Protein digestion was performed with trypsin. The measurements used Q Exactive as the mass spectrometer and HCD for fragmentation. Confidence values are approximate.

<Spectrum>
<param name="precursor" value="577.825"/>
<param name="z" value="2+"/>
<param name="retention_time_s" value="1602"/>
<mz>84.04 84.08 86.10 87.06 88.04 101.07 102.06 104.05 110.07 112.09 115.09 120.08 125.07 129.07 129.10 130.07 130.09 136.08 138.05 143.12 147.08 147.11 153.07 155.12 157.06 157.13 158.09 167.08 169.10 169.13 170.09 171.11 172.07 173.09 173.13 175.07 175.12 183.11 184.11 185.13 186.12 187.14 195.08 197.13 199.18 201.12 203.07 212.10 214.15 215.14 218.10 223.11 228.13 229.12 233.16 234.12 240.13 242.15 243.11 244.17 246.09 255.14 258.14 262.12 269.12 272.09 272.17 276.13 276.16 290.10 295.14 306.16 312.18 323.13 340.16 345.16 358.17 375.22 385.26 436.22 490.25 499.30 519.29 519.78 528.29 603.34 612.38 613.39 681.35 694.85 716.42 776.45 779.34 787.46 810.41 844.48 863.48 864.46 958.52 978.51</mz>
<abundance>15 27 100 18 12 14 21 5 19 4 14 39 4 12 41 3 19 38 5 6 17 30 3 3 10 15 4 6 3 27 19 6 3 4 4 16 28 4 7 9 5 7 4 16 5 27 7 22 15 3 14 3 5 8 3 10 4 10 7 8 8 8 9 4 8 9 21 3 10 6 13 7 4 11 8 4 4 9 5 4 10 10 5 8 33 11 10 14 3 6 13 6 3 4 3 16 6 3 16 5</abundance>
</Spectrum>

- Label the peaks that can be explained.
  147.11 → y1
276.16 → y2
375.22 → y3
490.25 → y4
603.34 → y5
716.42 → y6
787.46 → y7
844.48 → y8
958.52 → y9
528.29 → y10++
197.13 → b2
129.10 → y1-H2O
130.09 → y1-NH3
258.14 → y2-H2O
519.29 → y10-H2O++
519.78 → y10-NH3++
169.13 → a2
242.15 → internal GAL
243.11 → internal NGA
269.12 → internal PNG
340.16 → internal PNGA
84.04 → imm(E-H2O)
84.08 → imm(K-NH3)
86.10 → imm(L/I)
87.06 → imm(N)
88.04 → imm(D)
102.06 → imm(E)

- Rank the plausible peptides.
  VPNGALLDVEK (prob. 99%)
Further peaks fit a co-eluting peptide: SSDSYLNIPR [z=2] - b2 175.07, y1 175.12, y2 272.17, b3 290.10, y3 385.26, y4 499.30, y5 612.38